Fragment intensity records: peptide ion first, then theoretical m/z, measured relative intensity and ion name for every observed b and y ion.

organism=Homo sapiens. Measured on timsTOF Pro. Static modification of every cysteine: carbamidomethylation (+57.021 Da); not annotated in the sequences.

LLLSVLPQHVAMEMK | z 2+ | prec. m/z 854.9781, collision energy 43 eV
340.259 [74.3][b3+] 526.360 [35.6][b5+] 639.444 [42.6][b6+] 736.497 [63.4][b7+] 845.401 [71.3][y7+] 973.459 [68.3][y8+] 1070.512 [100.0][y9+] 1282.665 [18.8][y11+]

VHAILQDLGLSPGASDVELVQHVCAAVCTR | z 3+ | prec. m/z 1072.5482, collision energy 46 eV
308.172 [74.1][b3+] 421.256 [82.7][b4+] 436.197 [69.8][y3+] 534.340 [61.9][b5+] 537.253 [57.6][y9++] 606.303 [71.2][y5+] 662.398 [60.4][b6+] 677.340 [34.5][y6+] 837.371 [31.7][y7+] 878.927 [91.4][y15++]
890.509 [51.1][b8+] 936.439 [62.6][y8+] 947.531 [57.6][b9+] 958.510 [18.0][b19++] 1060.615 [100.0][b10+] 1072.073 [46.8][b21++] 1073.498 [84.9][y9+] 1078.515 [65.5][y20++] 1147.647 [23.0][b11+] 1201.557 [33.8][y10+]
1277.623 [31.7][y24++] 1454.736 [32.4][y27++]

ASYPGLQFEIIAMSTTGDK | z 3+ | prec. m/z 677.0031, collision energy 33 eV
319.161 [51.0][y3+] 608.289 [43.4][y6+] 739.329 [53.9][y7+] 810.366 [54.5][y8+] 864.425 [30.1][b8+] 923.450 [48.2][y9+] 935.966 [78.3][y17++] 993.468 [100.0][b9+] 1106.552 [18.9][b10+]

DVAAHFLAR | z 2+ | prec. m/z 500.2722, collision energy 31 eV
215.103 [85.1][b2+] 286.140 [100.0][b3+] 494.236 [90.1][b5+] 506.309 [44.7][y4+] 643.367 [56.0][y5+] 714.405 [40.4][y6+] 785.442 [46.1][y7+]

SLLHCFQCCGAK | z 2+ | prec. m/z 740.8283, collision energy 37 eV
314.207 [68.4][b3+] 435.202 [70.5][y4+] 451.266 [100.0][b4+] 611.297 [7.2][b5+] 723.291 [14.4][y6+] 758.365 [34.5][b6+] 870.360 [46.8][y7+] 886.424 [68.4][b7+] 1030.390 [52.5][y8+] 1167.449 [48.2][y9+]

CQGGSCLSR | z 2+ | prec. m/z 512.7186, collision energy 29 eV
375.235 [100.0][y3+] 535.266 [32.0][y4+] 622.298 [61.1][y5+] 679.319 [71.9][y6+] 736.341 [95.6][y7+] 864.399 [33.5][y8+]

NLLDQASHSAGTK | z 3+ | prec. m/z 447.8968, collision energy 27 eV
228.134 [30.1][b2+] 300.659 [12.4][y6++] 341.218 [51.6][b3+] 344.175 [50.5][y7++] 376.219 [39.8][y4+] 443.723 [81.7][y9++] 456.245 [46.2][b4+] 463.251 [73.6][y5+] 501.236 [87.1][y10++] 557.778 [81.2][y11++]
584.304 [47.3][b5+] 600.310 [74.2][y6+] 687.342 [100.0][y7+] 742.373 [33.9][b7+] 758.379 [45.7][y8+] 886.438 [22.0][y9+] 1001.465 [57.5][y10+]